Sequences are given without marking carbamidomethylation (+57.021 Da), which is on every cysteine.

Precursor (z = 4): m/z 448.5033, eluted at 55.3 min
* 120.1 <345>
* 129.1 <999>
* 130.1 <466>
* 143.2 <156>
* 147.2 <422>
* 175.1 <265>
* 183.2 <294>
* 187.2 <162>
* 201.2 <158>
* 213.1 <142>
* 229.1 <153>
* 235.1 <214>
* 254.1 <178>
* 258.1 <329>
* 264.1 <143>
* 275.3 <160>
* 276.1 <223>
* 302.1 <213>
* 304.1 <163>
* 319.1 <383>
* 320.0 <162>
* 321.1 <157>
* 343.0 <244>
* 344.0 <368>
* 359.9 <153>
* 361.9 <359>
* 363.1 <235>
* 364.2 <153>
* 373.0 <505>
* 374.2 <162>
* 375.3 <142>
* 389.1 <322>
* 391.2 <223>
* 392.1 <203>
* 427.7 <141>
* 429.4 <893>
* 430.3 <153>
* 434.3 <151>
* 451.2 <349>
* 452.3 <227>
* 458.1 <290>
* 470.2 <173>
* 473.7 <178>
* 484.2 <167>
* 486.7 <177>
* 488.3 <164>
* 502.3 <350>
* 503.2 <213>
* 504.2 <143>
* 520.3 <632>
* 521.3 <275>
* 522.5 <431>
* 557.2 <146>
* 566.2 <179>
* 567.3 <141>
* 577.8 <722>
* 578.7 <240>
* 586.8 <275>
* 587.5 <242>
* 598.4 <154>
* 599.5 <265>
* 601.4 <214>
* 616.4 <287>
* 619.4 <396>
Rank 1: KYVEVEADLKQVLEK, 99%
PTMs: none | Molecular formula: C81H135N19O26 | Monoisotopic mass: 1789.9826 Da | Explained intensity: 33% | Bonds covered: 8 of 14 | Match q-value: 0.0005 | Measured neutral mass: 1789.984 Da | Stretches of unproven order: K1-E4, A7-D8, L9-K10, V12-L13
Interpreted peaks: [(129.1, "y1-H2O"), (147.2, "y1"), (276.1, "y2"), (429.4, "y7++"), (488.3, "y4"), (502.3, "b4-H2O"), (520.3, "b4"), (521.3, "b4 isotope"), (522.5, "y9++"), (586.8, "y10++"), (598.4, "y5-H2O"), (601.4, "b5-H2O"), (616.4, "y5"), (619.4, "b5")]

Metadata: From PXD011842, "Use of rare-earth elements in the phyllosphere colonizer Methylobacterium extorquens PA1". Species sampled: Methylorubrum extorquens PA1. Recorded for this sample: strain: PA1; material: bacterial cells. Enzyme: trypsin. Acquired on Orbitrap Fusion with HCD. Fragment m/z values are accurate only to about 0.5.